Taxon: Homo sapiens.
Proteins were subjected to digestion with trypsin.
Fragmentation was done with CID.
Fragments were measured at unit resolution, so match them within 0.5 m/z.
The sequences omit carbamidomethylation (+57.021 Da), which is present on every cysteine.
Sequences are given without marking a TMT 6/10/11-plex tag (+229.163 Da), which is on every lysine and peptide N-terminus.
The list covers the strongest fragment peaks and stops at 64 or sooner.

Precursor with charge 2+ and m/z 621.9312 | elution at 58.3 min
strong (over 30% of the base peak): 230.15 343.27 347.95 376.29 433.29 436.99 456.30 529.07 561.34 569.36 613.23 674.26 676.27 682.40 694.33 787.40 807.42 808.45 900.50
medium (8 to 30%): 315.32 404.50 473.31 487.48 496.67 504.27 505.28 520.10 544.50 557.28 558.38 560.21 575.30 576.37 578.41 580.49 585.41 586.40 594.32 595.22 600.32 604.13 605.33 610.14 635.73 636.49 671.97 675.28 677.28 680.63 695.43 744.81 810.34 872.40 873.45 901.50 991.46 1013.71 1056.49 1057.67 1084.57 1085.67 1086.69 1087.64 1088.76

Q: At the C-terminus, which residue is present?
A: Lysine, i.e. K.

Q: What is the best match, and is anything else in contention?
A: ILILQGK
Posterior probability: 99%

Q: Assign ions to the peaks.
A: a1 = 315.32 | b1 = 343.27 | y1 = 376.29 | y2 = 433.29 | b2 = 456.30 | y3 = 561.34 | b3 = 569.36 | parent-H2O^2 = 613.23 | y4 = 674.26 | y4 iso1 = 675.28 | b4 = 682.40 | y5 = 787.40 | b5 = 810.34 | y6 = 900.50 | y6 iso1 = 901.50

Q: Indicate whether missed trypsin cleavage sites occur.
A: No missed cleavages.